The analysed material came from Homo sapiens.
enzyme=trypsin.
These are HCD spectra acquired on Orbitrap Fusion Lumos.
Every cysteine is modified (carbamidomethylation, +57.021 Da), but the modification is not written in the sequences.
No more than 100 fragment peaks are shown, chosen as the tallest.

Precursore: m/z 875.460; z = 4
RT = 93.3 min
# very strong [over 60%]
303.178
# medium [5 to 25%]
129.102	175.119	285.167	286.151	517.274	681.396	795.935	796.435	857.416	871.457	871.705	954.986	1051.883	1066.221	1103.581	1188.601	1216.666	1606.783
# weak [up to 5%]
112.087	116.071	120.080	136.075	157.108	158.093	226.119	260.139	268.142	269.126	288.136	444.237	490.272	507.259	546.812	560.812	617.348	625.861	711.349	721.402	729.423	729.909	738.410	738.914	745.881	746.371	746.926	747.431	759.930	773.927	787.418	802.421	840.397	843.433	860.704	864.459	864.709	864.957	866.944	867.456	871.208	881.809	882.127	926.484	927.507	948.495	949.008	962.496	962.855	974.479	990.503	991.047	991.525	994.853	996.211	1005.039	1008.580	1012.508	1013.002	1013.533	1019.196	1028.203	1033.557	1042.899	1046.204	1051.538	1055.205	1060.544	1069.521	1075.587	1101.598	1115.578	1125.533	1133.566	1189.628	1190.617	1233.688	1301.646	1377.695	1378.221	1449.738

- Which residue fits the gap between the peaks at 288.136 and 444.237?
  Observed difference: 156.101. Matching residue: arginine (R). Residue mass: 156.101.

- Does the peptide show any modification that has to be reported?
  Nope.

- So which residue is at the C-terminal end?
  Arginine, written R.

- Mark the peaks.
  303.18 (y(2)), 796.44 (b(12) 2+ M+1), 795.94 (b(12) 2+), 1066.22 (b(26) 3+), 871.46 (parent-NH3 4+ M+1), 517.27 (y(4)), 954.99 (y(16) 2+), 175.12 (y(1)), 286.15 (y(2)-NH3), 857.42 (y(7)), 1103.58 (b(8)-NH3), 871.71 (parent-NH3 4+ M+2), 681.40 (b(10) 2+), 1216.67 (b(9)-NH3), 285.17 (y(2)-H2O), 1069.52 (y(18) 2+), 444.24 (b(3)), 120.08 (imm. F), 990.50 (b(7)-NH3), 871.21 (parent-NH3 4+), 994.85 (b(24) 3+), 1013.00 (y(17) 2+ M+1), 260.14 (a(2)), 787.42 (b(12)-NH3 2+), 802.42 (y(13) 2+), 1133.57 (y(19) 2+), 288.14 (b(2)), 745.88 (y(12) 2+), 136.08 (imm. Y), 866.94 (y(14)-H2O 2+), 948.50 (b(15) 2+), 1033.56 (b(17) 2+), 926.48 (y(15) 2+), 157.11 (y(1)-H2O), 1233.69 (b(9)), 840.40 (y(7)-NH3), 1012.51 (y(17) 2+), 617.35 (b(9) 2+), 1005.04 (b(16) 2+), 158.09 (y(1)-NH3), 738.91 (b(11) 2+ M+1), 226.12 (internal PQ), 729.91 (b(11)-NH3 2+), 560.81 (b(8) 2+), 507.26 (y(8) 2+), 729.42 (b(11)-H2O 2+), 843.43 (b(6)-NH3), 1125.53 (y(9)-NH3), 112.09 (imm. R-NH3), 738.41 (b(11) 2+), 1019.20 (y(25) 3+)

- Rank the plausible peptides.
  TWRPRYFLLKNDGTFIGYKERPQDVDQR (prob. 0.99)

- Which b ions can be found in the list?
  b2, b3, b8, b9, b10, b11, b12, b15, b16, b17, b24 and b26.

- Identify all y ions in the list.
  y1, y2, y4, y7, y8, y12, y13, y15, y16, y17, y18, y19 and y25.

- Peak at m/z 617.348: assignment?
  The peak at m/z 617.348 is b(9) 2+: the first 9 residues (TWRPRYFLL), charge 2+.